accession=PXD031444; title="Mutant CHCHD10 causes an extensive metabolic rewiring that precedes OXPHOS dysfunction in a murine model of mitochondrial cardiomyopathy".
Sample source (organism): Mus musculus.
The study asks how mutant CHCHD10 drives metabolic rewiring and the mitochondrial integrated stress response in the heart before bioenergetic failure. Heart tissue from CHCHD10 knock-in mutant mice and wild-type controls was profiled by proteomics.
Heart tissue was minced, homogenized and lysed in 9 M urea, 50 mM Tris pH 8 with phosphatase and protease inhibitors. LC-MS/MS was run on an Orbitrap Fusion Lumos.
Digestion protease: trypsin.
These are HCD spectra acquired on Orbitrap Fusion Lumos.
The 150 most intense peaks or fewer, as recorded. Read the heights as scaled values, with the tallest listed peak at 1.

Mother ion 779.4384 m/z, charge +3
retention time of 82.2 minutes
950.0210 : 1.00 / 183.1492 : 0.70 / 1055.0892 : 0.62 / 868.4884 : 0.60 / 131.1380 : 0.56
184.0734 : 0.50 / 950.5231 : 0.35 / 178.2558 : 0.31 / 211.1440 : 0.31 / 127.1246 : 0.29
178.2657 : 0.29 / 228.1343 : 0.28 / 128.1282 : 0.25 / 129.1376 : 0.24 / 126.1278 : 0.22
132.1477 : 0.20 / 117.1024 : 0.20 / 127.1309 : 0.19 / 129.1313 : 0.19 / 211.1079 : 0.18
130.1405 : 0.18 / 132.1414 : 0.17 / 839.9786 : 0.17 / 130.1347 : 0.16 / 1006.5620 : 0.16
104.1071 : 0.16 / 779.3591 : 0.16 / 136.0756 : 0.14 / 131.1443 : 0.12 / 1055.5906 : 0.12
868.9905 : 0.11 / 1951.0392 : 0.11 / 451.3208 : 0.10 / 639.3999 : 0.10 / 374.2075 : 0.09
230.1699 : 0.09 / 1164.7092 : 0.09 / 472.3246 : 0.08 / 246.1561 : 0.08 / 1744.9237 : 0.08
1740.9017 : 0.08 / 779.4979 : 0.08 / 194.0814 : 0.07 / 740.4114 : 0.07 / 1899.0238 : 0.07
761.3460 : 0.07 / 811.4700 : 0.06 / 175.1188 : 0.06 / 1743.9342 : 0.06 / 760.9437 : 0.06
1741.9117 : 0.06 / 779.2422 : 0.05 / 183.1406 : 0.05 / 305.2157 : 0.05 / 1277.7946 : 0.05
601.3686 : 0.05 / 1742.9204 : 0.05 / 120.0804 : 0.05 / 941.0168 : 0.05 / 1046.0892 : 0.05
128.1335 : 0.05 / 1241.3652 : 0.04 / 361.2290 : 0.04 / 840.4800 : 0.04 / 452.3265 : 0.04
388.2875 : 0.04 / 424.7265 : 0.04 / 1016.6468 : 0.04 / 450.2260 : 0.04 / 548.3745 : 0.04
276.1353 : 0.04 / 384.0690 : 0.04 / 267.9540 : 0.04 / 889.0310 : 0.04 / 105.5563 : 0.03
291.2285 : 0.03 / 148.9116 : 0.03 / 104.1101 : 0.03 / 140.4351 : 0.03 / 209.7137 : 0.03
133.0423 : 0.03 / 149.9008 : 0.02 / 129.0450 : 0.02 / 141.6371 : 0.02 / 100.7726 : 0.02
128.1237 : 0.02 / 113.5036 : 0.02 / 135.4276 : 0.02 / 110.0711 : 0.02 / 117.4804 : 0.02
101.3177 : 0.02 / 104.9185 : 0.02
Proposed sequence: VQPIYGGTNEIMK[TMTpro]ELIAR 99%
Mods: a TMTpro tag on K13
Chemical formula: C98[13C]7H175N25[15N]2O30S
Theoretical neutral mass: 2335.2894 Da
Precursor mass error: +1.7 ppm
Cleavages seen: 12 of 17
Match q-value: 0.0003
Species: Mus musculus
Peaks accounted for: 126.1278 = reporter ion, 127.1246 = reporter ion, 127.1309 = reporter ion, 128.1237 = reporter ion, 128.1282 = reporter ion, 128.1335 = reporter ion, 129.1313 = reporter ion, 129.1376 = reporter ion, 130.1347 = reporter ion, 130.1405 = reporter ion, 131.1380 = reporter ion, 131.1443 = reporter ion, 132.1414 = reporter ion, 132.1477 = reporter ion, 136.0756 = immonium Y, 175.1188 = y1, 183.1492 = int(PI-CO), 211.1079 = b2-NH3, 211.1440 = int(PI), 228.1343 = b2, 246.1561 = y2, 305.2157 = tag ion, 374.2075 = int(PIY), 472.3246 = y4, 601.3686 = y5, 639.3999 = y8++, 760.9437 = y10++, 811.4700 = y11++, 839.9786 = y12++, 840.4800 = y12++ iso1, 941.0168 = y14-H2O++, 950.0210 = y14++, 950.5231 = y14++ iso1, 1006.5620 = y15++, 1016.6468 = y6-NH3, 1055.0892 = y16++, 1055.5906 = y16++ iso1, 1164.7092 = y7, 1277.7946 = y8, 1899.0238 = y14